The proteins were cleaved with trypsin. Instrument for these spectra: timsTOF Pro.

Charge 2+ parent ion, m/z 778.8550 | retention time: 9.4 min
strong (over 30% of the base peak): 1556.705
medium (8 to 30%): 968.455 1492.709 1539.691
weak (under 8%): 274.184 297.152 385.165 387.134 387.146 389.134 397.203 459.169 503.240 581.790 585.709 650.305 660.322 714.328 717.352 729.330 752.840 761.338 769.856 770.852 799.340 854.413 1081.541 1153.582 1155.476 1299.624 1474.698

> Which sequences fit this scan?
{"EQM(+15.99)ALNHGEEQVR": "99%"}

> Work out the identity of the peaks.
y2 274.184; y5 660.322; y6 717.352; y7 854.413; y8 968.455; y9 1081.541; y11 1299.624; y11++ 650.305; y12++ 714.328; b10 1155.476; b3-H2O 387.134; precursor-H2O++ 769.856; precursor 1556.705

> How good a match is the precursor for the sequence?
Calc. m/z 778.8597, error -6.1 ppm.